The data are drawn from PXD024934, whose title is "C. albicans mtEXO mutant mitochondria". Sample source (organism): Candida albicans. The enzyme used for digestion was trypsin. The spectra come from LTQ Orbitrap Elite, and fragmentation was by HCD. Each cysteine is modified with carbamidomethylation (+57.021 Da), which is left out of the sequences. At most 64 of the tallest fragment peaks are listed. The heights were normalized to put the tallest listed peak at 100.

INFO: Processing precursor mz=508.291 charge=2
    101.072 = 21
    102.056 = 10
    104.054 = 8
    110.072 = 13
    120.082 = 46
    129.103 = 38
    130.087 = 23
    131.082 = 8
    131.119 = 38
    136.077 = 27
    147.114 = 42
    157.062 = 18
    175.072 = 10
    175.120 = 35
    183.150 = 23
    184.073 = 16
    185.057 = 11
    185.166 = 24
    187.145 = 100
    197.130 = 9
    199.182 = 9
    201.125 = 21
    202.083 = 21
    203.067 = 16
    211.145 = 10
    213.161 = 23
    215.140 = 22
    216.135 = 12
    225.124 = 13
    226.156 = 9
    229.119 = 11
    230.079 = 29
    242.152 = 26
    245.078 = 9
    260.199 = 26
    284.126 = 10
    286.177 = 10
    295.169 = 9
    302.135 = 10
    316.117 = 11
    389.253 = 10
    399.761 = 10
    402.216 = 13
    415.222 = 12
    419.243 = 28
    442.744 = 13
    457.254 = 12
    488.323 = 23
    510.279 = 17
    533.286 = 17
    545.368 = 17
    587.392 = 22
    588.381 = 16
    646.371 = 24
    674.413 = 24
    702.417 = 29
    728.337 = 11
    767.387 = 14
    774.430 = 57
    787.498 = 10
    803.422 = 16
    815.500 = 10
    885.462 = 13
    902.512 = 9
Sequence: LQQLNPFR [very high]
PTMs: none | Calculated monoisotopic mass: 1014.5611 Da | Backbone bonds with an ion: 5 of 7 | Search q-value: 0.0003 | Observed mass: 1014.567 Da | Order not shown by the fragments: L1-Q2, P6-F7
Ion assignments: 101.072 -> immonium Q, 120.082 -> immonium F, 175.120 -> y1, 225.124 -> b2-NH3, 242.152 -> b2, 402.216 -> y3-NH3, 419.243 -> y3, 533.286 -> y4, 646.371 -> y5, 774.430 -> y6, 885.462 -> y7-NH3